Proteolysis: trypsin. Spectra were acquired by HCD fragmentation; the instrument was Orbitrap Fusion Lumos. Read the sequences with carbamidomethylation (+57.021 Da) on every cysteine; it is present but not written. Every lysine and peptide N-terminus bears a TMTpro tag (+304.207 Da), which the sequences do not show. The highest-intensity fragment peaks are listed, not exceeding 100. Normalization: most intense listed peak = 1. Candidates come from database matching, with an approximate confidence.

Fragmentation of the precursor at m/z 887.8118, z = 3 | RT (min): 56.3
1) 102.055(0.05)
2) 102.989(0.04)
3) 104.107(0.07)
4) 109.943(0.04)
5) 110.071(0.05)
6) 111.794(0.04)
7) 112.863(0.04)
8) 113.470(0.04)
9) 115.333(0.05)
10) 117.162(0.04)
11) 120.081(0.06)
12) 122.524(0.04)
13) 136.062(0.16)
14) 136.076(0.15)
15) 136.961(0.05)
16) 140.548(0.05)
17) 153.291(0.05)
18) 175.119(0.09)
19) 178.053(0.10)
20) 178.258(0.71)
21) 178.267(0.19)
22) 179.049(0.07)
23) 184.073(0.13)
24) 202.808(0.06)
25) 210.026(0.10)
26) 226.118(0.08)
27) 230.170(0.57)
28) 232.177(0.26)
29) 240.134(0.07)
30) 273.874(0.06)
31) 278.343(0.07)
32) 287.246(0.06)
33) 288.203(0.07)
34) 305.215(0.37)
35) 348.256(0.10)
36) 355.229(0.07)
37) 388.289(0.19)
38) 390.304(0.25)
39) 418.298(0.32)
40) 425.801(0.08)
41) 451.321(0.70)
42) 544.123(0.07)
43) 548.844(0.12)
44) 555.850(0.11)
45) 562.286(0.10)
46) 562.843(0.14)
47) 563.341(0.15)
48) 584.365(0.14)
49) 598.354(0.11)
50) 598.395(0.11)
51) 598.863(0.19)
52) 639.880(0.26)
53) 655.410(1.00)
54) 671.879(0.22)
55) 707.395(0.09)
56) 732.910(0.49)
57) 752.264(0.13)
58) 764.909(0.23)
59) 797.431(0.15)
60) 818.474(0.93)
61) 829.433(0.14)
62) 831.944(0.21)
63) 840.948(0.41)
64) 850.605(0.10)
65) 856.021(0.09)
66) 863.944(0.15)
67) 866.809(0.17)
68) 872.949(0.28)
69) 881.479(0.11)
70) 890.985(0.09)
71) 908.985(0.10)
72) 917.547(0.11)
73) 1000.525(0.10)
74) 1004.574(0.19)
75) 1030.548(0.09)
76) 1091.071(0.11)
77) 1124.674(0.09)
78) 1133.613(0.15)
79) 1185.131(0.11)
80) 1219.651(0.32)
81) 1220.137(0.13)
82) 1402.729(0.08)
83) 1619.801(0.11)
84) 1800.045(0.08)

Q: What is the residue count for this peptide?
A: The peptide has 15 residues.

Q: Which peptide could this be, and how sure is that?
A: IKNCAM[Oxidation]ADESVYGFK, 0.99

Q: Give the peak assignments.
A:
  102.055 imm(E)
  120.081 imm(F)
  136.076 imm(Y)
  305.215 whole tag
  390.304 a1
  418.298 b1
  425.801 b2 2+
  451.321 y1
  562.843 b4 2+
  563.341 b4 2+ 13C
  598.354 b5 2+
  598.395 y2
  655.410 y3
  671.879 b6 2+
  707.395 b7 2+
  764.909 b8 2+
  818.474 y4
  829.433 b9 2+
  850.605 b2
  863.944 b10-H2O 2+
  872.949 b10 2+
  917.547 y5
  1004.574 y6
  1124.674 b4
  1133.613 y7

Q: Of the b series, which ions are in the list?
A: b1, b2, b4, b5, b6, b7, b8, b9 and b10.